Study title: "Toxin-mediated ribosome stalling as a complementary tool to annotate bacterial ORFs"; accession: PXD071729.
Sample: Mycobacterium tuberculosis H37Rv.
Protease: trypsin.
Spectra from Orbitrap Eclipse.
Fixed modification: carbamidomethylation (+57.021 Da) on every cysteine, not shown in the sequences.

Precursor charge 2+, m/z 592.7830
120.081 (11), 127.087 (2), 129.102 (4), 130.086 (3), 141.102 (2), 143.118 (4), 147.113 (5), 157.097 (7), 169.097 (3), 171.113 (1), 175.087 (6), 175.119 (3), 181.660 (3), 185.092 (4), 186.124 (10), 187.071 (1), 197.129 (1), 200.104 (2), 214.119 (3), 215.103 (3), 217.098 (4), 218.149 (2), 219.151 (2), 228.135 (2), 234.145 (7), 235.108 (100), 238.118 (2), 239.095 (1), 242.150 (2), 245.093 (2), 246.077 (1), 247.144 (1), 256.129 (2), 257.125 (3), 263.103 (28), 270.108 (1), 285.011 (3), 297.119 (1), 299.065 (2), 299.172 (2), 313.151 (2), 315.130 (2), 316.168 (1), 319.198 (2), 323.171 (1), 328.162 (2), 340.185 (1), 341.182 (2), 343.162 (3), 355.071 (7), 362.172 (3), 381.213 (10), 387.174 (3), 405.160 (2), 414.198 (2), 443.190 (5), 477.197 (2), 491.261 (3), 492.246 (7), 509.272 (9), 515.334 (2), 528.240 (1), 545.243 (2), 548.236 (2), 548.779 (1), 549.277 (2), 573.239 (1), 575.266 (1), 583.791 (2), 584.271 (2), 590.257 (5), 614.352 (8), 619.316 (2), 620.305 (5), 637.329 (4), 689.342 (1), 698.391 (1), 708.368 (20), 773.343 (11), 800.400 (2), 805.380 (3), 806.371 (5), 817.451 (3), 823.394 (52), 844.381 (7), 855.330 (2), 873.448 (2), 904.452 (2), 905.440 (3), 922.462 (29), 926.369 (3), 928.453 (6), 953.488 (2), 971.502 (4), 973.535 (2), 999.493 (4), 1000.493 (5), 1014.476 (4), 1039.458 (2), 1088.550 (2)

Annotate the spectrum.
- a2, 235.108
- y7, 823.394
- y8, 922.462
- b2, 263.103
- y6, 708.368
- immonium F, 120.081
- y3, 381.213
- y4, 509.272
- y2, 234.145
- y4-NH3, 492.246
- y1, 147.113
- int. DAQQ, 443.190
- y5-NH3, 620.305
- y7-NH3, 806.371
- y5, 637.329
- y1-H2O, 129.102
- y4-H2O, 491.261
- y8-NH3, 905.440
- int. QQ, 257.125
- b3, 362.172
- y1-NH3, 130.086
- int. VD, 215.103
- y7-H2O, 805.380
- y5-H2O, 619.316
- int. DAQ, 315.130
- int. FV-CO, 219.151
- int. AQ, 200.104
- int. AQQ, 328.162
- int. VDAQ, 414.198
- parent-NH3++, 584.271
- b4, 477.197
- b2-H2O, 245.093
- b5, 548.236
- y8-H2O, 904.452
- int. FV, 247.144
- int. DA, 187.071

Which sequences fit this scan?
1) DFVDAQQFSK (0.99)

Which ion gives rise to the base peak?
The annotation at m/z 235.108 is a2, which stands for the first 2 residues (DF), charge 1+, minus CO.

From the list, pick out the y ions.
y1, y2, y3, y4, y5, y6, y7 and y8.